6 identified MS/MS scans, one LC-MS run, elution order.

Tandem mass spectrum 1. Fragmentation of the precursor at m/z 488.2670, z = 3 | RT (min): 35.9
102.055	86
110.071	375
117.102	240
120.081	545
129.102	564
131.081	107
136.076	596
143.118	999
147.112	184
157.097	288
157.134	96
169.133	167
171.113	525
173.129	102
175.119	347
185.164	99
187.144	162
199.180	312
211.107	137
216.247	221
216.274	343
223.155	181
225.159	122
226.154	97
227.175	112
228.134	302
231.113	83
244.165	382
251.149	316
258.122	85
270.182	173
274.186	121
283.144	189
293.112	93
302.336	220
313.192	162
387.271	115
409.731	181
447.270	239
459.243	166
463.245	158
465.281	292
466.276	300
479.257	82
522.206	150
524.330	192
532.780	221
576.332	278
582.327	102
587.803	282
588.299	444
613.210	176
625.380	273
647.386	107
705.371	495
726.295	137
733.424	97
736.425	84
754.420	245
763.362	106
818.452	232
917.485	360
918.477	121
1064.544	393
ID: AVVQFYETHLVR picked at isotope +1
Match probability: 99%
Fragment ions:
102.055	immonium E
110.071	immonium H
120.081	immonium F
136.076	immonium Y
143.118	a2
171.113	b2
175.119	y1
223.155	internal HL-CO
228.134	internal VQ
251.149	internal HL
270.182	b3
274.186	y2
293.112	internal YE
313.192	y5²⁺
387.271	y3
459.243	y7²⁺
524.330	y4
532.780	y8²⁺
587.803	y9-H2O²⁺
588.299	y9-NH3²⁺
625.380	y5
754.420	y6
917.485	y7
1064.544	y8

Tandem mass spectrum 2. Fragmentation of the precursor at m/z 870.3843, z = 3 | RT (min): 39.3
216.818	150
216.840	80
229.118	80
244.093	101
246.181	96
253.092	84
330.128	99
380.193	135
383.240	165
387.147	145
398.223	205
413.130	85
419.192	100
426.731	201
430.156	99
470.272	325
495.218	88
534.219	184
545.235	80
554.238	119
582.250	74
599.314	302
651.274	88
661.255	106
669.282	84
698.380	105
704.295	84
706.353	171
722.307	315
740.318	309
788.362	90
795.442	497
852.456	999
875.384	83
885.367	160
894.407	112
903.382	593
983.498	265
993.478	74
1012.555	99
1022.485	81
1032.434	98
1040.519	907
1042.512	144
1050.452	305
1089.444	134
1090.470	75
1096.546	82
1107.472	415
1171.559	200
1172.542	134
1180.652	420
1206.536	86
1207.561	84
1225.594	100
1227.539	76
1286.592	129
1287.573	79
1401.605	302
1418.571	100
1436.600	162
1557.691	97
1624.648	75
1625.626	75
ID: ELHDSSAYFGVDDMGMGPVESHVK picked at isotope +2
Match probability: 90%
Fragment ions:
229.118	internal VE
246.181	y2
253.092	internal HD
330.128	internal VDD
380.193	b3
383.240	y3
387.147	internal GVDD
398.223	y7²⁺
419.192	internal FGVD
426.731	y8²⁺
470.272	y4
495.218	b4
545.235	b10-H2O²⁺
554.238	b10²⁺
582.250	b5
599.314	y5
651.274	b6-H2O
669.282	b6
698.380	y6
722.307	b7-H2O
740.318	b7
795.442	y7
852.456	y8
875.384	a8
885.367	b8-H2O
903.382	b8
983.498	y9
1032.434	b9-H2O
1040.519	y10
1050.452	b9
1107.472	b10
1171.559	y11
1206.536	b11
1286.592	y12
1401.605	y13
1418.571	b13-H2O
1436.600	b13
1557.691	y15
1624.648	b15

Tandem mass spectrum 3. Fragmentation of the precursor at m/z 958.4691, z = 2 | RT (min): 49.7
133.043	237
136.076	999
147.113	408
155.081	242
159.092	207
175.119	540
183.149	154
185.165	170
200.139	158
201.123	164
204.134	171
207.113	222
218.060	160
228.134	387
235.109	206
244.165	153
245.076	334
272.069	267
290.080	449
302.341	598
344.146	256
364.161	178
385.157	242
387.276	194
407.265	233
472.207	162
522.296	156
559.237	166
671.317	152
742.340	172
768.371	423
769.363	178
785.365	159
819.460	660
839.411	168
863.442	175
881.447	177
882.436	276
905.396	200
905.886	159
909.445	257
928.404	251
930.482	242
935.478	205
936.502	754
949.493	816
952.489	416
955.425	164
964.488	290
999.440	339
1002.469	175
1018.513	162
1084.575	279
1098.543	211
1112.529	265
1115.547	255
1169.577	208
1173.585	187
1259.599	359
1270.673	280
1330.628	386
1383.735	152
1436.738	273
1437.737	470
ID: DEVQIAFIASEYSAESR picked at isotope +1
Match probability: 90%
Fragment ions:
136.076	immonium Y
175.119	y1
245.076	b2
344.146	b3
472.207	b4
928.404	y8
999.440	y9
1112.529	y10
1259.599	y11
1330.628	y12

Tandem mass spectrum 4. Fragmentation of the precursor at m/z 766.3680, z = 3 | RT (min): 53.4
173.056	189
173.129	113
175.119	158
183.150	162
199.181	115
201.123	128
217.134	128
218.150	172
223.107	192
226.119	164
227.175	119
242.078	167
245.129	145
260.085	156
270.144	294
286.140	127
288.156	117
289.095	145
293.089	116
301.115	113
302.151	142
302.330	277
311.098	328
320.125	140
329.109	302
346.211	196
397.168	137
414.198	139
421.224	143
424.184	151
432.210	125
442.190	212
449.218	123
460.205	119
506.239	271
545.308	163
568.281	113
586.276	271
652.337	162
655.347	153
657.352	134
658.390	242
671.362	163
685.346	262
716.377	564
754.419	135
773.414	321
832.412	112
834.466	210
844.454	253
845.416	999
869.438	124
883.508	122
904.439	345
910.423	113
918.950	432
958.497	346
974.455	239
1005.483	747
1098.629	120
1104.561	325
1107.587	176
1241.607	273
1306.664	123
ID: GDSSLFPFGFHVTGMPIC[+57.0215]GAAK picked at isotope +1
Match probability: 99%
Fragment ions:
173.056	b2
201.123	y2-NH3
217.134	internal FP-CO
218.150	y2
242.078	b3-H2O
245.129	internal FP
260.085	b3
270.144	internal SSL-H2O
288.156	internal SSL
289.095	internal C[+57.0215]GA
302.151	internal PFG
329.109	b4-H2O
346.211	y4
432.210	a5
442.190	b5-H2O
449.218	internal FPFG
460.205	b5
506.239	y5
586.276	internal PFGFH
685.346	internal PFGFHV
716.377	y7
845.416	y16²⁺
904.439	y9
918.950	y17²⁺
1005.483	y10
1104.561	y11
1241.607	y12

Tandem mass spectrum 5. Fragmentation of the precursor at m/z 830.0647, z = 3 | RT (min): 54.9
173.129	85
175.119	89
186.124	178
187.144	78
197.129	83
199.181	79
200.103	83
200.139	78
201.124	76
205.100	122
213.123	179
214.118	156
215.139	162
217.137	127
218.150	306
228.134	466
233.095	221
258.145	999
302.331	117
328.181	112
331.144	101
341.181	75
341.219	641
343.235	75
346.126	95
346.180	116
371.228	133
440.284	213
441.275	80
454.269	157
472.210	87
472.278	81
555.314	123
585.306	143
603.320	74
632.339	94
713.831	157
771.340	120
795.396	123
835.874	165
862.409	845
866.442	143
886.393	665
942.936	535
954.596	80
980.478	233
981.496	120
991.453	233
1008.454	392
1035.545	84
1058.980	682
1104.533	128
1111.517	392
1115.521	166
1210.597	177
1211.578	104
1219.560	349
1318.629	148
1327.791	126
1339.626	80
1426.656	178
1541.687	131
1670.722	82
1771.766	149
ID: SGLLTMITEDSEVMNAYREEAK picked at isotope +1
Match probability: 99%
Fragment ions:
187.144	internal LT-CO
197.129	internal LT-H2O
200.139	y2-H2O
201.124	y2-NH3
205.100	internal TM-CO
215.139	internal LT
218.150	y2
233.095	internal TM
258.145	b3
343.235	a4
346.126	internal TED
346.180	internal LTM
371.228	b4
454.269	b5-H2O
472.278	b5
585.306	b6-H2O
603.320	b6
632.339	y5
713.831	y12²⁺
771.340	y13²⁺
795.396	y6
835.874	y14²⁺
866.442	y7
886.393	y15²⁺
942.936	y16²⁺
980.478	y8
1008.454	y17²⁺
1058.980	y18²⁺
1111.517	y9
1115.521	y19²⁺
1210.597	y10
1339.626	y11
1426.656	y12
1541.687	y13
1670.722	y14
1771.766	y15

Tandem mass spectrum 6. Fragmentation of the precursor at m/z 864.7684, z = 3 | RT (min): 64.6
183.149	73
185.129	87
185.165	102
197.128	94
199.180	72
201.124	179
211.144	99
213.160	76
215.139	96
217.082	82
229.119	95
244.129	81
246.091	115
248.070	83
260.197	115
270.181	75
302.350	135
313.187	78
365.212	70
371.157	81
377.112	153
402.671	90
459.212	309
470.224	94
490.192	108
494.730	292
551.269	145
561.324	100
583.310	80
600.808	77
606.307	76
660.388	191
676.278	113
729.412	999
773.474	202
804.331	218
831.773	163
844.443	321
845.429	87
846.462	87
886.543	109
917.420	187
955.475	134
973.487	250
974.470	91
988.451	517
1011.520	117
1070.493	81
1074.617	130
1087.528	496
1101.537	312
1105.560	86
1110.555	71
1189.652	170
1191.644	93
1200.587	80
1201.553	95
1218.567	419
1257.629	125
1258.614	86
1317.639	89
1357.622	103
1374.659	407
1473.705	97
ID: C[+57.0215]SELWQLALVGVM[+15.9949]NEDPASDVIK picked at isotope +2
Match probability: 90%
Fragment ions:
185.129	internal LA
185.165	internal LV-CO
213.160	internal LV
217.082	internal SE
248.070	b2
260.197	y2
270.181	internal LVG
313.187	internal QLA
365.212	y7²⁺
371.157	internal DPAS
377.112	b3
470.224	internal PASDV
490.192	b4
561.324	y5
583.310	internal PASDVI
676.278	b5
729.412	y7
804.331	b6
844.443	y8
917.420	b7
955.475	y9-H2O
973.487	y9
988.451	b8
1070.493	y10-NH3
1087.528	y10
1101.537	b9
1257.629	b11

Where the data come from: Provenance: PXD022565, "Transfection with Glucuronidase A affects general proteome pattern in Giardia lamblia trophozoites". Sample: Giardia duodenalis assemblage B. Sample details: strain: WBC6; material: trophozoites; genotype: wild type (untransfected); medium: modified TYI-S-33. Digested with trypsin. Fragmentation by HCD; spectra measured on Q Exactive HF.